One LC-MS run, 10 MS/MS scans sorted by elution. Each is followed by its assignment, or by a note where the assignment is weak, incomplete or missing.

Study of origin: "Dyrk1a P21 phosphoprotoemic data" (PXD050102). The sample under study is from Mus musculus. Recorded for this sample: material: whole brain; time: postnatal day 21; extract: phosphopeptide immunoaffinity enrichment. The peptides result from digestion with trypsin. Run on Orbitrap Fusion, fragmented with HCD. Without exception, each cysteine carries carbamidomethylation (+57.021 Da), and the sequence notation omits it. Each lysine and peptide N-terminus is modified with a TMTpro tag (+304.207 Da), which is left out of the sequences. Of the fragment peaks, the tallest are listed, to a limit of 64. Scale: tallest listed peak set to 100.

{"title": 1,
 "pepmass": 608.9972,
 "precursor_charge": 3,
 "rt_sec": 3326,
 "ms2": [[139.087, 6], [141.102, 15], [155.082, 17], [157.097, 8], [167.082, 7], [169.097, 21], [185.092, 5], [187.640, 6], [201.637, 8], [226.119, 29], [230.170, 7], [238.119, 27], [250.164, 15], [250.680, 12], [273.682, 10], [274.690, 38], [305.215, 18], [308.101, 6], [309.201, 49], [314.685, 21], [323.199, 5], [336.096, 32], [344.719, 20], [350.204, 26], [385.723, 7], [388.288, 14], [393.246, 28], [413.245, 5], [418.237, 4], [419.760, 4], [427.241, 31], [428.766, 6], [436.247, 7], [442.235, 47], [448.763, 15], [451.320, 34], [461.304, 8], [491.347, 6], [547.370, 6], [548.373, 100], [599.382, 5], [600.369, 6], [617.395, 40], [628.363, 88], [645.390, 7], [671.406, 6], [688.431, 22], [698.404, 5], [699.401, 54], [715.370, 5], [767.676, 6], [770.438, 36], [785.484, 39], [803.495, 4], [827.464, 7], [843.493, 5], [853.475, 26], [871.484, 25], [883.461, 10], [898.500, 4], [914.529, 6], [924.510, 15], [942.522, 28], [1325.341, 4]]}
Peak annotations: {"548.373": "y2", "628.363": "b3", "699.401": "b4", "309.201": "y3-H3PO4(2+)", "442.235": "y5(2+)", "617.395": "y3-H3PO4", "785.484": "y5-H3PO4", "274.690": "y2(2+)", "770.438": "b5", "451.320": "y1", "336.096": "int. PAS(+79.97)", "942.522": "b7", "393.246": "y5-H3PO4(2+)", "853.475": "b6-H2O", "871.484": "b6", "688.431": "y4-H3PO4", "169.097": "int. AP", "344.719": "y4-H3PO4(2+)", "305.215": "tag ion", "141.102": "int. AP-CO", "924.510": "b7-H2O", "883.461": "y5", "914.529": "a7", "671.406": "a4", "600.369": "a3", "428.766": "y6-H3PO4(2+)", "715.370": "y3", "843.493": "a6"}
Proposed peptide: PPEAATAPAS(+79.97)PK (confidence 0.99)

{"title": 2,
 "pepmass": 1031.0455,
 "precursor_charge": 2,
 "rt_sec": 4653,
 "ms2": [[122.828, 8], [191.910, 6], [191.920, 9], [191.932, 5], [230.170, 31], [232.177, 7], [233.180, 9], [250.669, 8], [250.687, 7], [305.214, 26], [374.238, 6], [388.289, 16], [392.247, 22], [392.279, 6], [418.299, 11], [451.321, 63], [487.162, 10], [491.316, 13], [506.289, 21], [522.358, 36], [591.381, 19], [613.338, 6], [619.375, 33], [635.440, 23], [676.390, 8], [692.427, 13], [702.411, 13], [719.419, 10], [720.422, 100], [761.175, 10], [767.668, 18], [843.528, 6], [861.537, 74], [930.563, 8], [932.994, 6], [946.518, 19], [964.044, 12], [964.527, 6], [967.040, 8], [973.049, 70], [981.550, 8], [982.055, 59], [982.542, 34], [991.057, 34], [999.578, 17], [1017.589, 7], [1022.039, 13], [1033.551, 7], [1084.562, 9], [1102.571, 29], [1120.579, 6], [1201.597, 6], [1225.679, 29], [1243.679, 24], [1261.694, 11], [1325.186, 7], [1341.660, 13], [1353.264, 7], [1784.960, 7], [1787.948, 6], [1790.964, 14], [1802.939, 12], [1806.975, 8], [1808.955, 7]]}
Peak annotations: {"720.422": "b4", "861.537": "y5", "451.321": "y1", "982.055": "parent-H3PO4(2+)", "522.358": "y2", "619.375": "b3", "1102.571": "b8-H3PO4", "305.214": "tag ion", "1243.679": "y9-H3PO4", "635.440": "y3", "392.247": "b1", "506.289": "b2", "946.518": "b6", "591.381": "a3", "702.411": "b4-H2O", "1341.660": "y9", "692.427": "a4", "1022.039": "parent-H2O(2+)", "930.563": "y6-H3PO4", "1017.589": "y7-H3PO4", "1033.551": "b7", "843.528": "y5-H2O"}
Proposed peptide: SNLTPESS(+79.97)PELAK (confidence 0.99)

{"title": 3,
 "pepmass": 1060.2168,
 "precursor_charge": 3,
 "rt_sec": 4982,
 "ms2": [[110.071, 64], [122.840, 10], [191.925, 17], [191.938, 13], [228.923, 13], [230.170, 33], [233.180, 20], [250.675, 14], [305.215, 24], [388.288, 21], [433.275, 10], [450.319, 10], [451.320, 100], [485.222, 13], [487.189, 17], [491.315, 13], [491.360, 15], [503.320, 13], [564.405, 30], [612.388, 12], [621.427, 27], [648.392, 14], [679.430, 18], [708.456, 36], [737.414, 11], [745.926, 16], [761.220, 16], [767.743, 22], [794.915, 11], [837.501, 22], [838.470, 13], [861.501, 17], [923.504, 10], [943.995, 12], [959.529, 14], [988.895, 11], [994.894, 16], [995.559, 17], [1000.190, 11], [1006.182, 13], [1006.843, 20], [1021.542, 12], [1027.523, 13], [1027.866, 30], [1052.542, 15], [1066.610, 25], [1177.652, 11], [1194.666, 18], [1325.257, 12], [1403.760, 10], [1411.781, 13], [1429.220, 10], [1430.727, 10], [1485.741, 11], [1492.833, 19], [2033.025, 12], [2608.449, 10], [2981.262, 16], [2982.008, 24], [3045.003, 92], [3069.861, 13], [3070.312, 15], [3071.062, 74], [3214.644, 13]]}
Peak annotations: {"451.320": "y1", "708.456": "y4", "564.405": "y2", "621.427": "y3", "1066.610": "y7", "305.215": "tag ion", "837.501": "y5", "1492.833": "y12", "1194.666": "y8", "503.320": "b4-H3PO4(2+)", "943.995": "b13-H3PO4(2+)", "794.915": "b9-H3PO4(2+)", "1177.652": "y8-NH3", "433.275": "b1"}
Proposed peptide: QKS(+79.97)ATSLS(+79.97)N(+0.98)GGAIQTQESGIK (confidence 0.85)

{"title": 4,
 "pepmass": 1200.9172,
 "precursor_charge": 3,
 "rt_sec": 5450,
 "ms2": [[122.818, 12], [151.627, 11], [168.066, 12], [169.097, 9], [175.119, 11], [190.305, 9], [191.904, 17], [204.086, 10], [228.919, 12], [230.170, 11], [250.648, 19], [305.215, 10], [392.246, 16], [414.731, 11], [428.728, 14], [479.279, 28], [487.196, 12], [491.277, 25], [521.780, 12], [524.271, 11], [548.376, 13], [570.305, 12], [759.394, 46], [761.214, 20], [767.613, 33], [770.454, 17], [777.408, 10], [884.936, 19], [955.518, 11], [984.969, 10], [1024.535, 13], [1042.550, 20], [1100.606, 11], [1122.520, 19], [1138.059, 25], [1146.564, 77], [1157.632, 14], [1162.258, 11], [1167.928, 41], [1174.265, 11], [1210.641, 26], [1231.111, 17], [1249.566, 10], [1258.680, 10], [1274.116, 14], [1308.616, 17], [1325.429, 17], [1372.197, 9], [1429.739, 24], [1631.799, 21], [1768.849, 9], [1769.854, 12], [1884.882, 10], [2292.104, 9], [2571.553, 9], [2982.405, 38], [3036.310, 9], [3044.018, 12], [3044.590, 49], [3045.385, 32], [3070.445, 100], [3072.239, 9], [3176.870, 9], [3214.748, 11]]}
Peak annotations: {"1146.564": "y23(2+)", "759.394": "b6-H3PO4", "1167.928": "parent-H3PO4(3+)", "479.279": "b2", "1210.641": "b11-H3PO4", "1138.059": "y23-NH3(2+)", "1429.739": "y15", "1631.799": "y17", "1042.550": "b9-H3PO4", "1122.520": "b9-H2O", "884.936": "y18(2+)", "770.454": "y7", "1308.616": "b11", "392.246": "b1", "1274.116": "y26(2+)", "1157.632": "y12", "1769.854": "y18 13C", "570.305": "y12-H2O(2+)", "175.119": "y1", "955.518": "b8-H3PO4", "524.271": "int. PPLTD", "1100.606": "y11", "305.215": "tag ion", "984.969": "b17(2+)", "1258.680": "y13", "2292.104": "y23", "1372.197": "y28(2+)", "1768.849": "y18", "169.097": "int. PA"}
Proposed peptide: SSPGGS(+79.97)PVSPAPPLTDHSDGNTGGSSVGPQLLSR at M+1 (confidence 0.90)

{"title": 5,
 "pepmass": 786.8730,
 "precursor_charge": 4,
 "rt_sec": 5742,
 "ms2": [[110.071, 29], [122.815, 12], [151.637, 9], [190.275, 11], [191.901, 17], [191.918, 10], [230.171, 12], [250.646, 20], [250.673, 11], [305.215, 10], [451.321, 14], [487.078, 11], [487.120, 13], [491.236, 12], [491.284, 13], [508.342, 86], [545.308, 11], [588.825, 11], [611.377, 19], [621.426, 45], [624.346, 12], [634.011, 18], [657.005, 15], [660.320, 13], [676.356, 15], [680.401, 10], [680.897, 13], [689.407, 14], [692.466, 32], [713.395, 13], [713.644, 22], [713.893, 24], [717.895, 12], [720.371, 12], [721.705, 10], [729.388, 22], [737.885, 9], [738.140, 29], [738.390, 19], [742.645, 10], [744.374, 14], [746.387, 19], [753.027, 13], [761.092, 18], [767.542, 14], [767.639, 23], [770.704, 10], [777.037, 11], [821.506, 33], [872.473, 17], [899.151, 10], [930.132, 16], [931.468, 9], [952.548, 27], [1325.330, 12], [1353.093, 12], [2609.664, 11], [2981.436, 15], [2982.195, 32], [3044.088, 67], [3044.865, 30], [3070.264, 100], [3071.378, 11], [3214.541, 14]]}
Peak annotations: {"508.342": "y2", "621.426": "y3", "821.506": "y5", "692.466": "y4", "110.071": "H immonium", "952.548": "y6", "611.377": "b7-H3PO4(2+)", "746.387": "y11(2+)", "676.356": "b5-H3PO4", "451.321": "y1", "713.395": "int. S(+79.97)LK", "588.825": "y8(2+)", "545.308": "y7(2+)", "305.215": "tag ion"}
Proposed peptide: GSTGS(+79.97)LKS(+79.97)S(+79.97)PSMSHMEALGK (confidence 0.30) / GS(+79.97)TGSLKS(+79.97)S(+79.97)PSMSHMEALGK (confidence 0.20) / GST(+79.97)GSLKS(+79.97)S(+79.97)PSMSHMEALGK (confidence 0.15) / GSTGS(+79.97)LKSS(+79.97)PS(+79.97)MSHMEALGK (confidence 0.10)

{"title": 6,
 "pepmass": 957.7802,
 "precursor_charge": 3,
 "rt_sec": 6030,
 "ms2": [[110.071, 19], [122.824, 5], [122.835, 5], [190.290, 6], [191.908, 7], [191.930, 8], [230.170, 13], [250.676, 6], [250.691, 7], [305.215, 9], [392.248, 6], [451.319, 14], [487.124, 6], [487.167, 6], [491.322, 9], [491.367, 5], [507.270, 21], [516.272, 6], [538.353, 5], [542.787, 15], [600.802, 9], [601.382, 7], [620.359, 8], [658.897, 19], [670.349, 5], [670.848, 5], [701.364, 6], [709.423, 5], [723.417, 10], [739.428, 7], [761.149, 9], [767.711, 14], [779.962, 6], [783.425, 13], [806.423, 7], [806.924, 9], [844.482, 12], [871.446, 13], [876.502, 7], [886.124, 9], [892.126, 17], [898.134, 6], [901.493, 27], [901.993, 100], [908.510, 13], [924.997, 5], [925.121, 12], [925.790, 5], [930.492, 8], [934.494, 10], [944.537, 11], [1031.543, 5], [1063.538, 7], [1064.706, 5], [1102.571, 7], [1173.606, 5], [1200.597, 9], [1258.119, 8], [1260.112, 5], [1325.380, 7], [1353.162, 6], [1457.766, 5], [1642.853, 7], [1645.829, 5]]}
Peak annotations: {"507.270": "b2", "110.071": "H immonium", "451.319": "y1", "783.425": "b4", "305.215": "tag ion", "806.924": "b12(2+) 13C", "620.359": "b3", "930.492": "b5", "739.428": "y5", "1102.571": "b7", "806.423": "b12(2+)", "392.248": "b1", "1031.543": "b6", "1173.606": "b8", "538.353": "y2"}
Proposed peptide: SDIYFTAATTVHEGS(+79.97)S(+79.97)GGSSK at M+1 (confidence 0.85)

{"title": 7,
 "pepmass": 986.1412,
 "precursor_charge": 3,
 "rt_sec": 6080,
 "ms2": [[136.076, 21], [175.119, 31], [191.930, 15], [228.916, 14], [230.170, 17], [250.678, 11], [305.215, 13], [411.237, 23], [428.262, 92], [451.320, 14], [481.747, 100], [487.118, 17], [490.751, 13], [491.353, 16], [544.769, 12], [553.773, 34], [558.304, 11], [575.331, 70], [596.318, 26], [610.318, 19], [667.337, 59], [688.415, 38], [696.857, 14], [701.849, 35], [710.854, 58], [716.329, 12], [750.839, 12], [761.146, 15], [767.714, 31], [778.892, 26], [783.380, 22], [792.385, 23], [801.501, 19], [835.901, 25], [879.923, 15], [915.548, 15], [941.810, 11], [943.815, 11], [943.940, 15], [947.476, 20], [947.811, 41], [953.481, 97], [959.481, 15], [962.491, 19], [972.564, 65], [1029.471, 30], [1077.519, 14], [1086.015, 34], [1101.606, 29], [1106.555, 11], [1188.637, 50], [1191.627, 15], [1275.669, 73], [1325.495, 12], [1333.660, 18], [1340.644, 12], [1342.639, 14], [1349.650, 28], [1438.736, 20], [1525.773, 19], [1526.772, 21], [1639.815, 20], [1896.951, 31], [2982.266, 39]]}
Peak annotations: {"481.747": "b6-H3PO4(2+)", "953.481": "parent-H3PO4(3+)", "428.262": "y4", "1275.669": "y12", "575.331": "y5", "972.564": "y9", "667.337": "b10-H3PO4(2+)", "710.854": "b11-H3PO4(2+)", "1188.637": "y11", "688.415": "y6", "553.773": "b8-H3PO4(2+)", "1086.015": "b18-H3PO4(2+)", "175.119": "y1", "1896.951": "y18", "1029.471": "b17-H3PO4(2+)", "1101.606": "y10", "835.901": "b13-H3PO4(2+)", "411.237": "y4-NH3", "792.385": "b12-H3PO4(2+)", "1526.772": "y14 13C", "136.076": "Y immonium", "1639.815": "y15", "1438.736": "y13", "801.501": "y7", "610.318": "b9-H3PO4(2+)", "962.491": "b6-H3PO4", "1525.773": "y14", "1333.660": "b10-H3PO4", "943.940": "b15-H3PO4(2+)", "915.548": "y8", "305.215": "tag ion", "750.839": "b11-H2O(2+)", "716.329": "b10(2+)", "558.304": "y5-NH3", "1106.555": "b8-H3PO4"}
Proposed peptide: S(+79.97)RESTDGSINSYSSEGNLIFPGVR (confidence 0.75) / SRES(+79.97)TDGSINSYSSEGNLIFPGVR (confidence 0.10) / SREST(+79.97)DGSINSYSSEGNLIFPGVR (confidence 0.10)

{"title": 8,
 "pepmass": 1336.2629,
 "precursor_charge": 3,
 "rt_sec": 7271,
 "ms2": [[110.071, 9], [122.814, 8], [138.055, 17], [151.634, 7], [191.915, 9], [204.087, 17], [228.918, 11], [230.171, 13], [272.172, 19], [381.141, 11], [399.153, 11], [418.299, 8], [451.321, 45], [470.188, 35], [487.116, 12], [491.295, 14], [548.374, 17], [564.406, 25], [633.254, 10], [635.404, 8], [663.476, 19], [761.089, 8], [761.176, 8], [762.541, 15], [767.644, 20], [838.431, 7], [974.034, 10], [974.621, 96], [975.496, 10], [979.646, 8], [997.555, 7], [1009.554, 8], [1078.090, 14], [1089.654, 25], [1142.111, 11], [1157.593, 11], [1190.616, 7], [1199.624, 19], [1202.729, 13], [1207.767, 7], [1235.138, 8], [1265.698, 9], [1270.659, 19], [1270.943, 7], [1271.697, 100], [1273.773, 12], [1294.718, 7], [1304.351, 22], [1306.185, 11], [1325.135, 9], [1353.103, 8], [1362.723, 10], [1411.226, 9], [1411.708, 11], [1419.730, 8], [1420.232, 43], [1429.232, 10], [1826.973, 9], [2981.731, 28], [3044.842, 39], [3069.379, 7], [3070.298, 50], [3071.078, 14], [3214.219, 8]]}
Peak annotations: {"451.321": "y1", "548.374": "y2", "1157.593": "b8-H3PO4", "975.496": "b6", "110.071": "H immonium", "635.404": "y3", "838.431": "b5", "1294.718": "y10", "997.555": "y7"}
Proposed peptide: DMSSLHIS(+79.97)PNSDTGLGDSVCSS(+79.97)PSISSSTSPK at M+1 (confidence 0.25) / DMSSLHIS(+79.97)PNSDTGLGDS(+79.97)VCSSPSISSSTSPK at M+1 (confidence 0.10) / DMSSLHIS(+79.97)PNS(+79.97)DTGLGDSVCSSPSISSSTSPK at M+1 (confidence 0.10) / DMSSLHIS(+79.97)PNSDTGLGDSVCS(+79.97)SPSISSSTSPK at M+1 (confidence 0.10)

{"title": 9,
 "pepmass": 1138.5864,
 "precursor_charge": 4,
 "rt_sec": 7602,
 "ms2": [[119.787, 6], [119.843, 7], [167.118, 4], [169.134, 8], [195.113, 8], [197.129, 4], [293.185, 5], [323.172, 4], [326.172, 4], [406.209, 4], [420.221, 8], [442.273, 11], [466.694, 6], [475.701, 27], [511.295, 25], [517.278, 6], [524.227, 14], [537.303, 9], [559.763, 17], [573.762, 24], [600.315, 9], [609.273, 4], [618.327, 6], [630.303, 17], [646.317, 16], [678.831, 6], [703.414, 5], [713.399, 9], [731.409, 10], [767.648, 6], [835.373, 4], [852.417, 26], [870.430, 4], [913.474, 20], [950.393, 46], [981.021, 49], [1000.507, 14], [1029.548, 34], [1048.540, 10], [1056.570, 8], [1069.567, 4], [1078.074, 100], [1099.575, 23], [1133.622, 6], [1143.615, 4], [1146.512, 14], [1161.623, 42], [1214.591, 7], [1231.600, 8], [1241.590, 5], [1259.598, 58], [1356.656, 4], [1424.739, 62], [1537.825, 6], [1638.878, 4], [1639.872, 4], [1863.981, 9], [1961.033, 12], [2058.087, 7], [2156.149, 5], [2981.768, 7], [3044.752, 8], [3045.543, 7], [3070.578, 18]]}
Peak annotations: no ion series assigned
Proposed peptide: unassigned

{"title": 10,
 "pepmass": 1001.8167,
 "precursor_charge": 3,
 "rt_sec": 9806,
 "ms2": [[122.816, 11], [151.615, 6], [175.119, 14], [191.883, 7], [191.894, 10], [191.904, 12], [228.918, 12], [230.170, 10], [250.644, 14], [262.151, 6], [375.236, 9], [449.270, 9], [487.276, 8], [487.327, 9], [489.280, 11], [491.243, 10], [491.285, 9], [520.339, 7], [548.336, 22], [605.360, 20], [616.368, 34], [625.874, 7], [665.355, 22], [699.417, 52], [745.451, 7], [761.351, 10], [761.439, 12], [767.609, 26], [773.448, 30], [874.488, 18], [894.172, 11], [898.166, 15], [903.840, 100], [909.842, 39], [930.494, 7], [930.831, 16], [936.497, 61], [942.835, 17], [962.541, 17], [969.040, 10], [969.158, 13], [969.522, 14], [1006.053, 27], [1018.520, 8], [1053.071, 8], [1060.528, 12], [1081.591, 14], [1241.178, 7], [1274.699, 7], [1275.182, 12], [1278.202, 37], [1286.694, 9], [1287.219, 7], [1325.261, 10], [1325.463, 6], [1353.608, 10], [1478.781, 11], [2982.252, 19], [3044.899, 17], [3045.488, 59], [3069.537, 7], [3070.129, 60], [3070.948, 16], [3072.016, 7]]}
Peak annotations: {"699.417": "y6", "616.368": "y11-H3PO4(2+)", "773.448": "b6", "665.355": "y11(2+)", "548.336": "b3", "605.360": "b4", "962.541": "y9-H3PO4", "175.119": "y1", "969.158": "parent-H3PO4(3+)", "1060.528": "y9", "489.280": "y4", "449.270": "b2", "375.236": "y3", "520.339": "a3", "745.451": "a6", "262.151": "y2"}
Proposed peptide: GSVGPAPS(+79.97)LS(+79.97)ELDLRPPS(+79.97)PINLSR (confidence 0.85)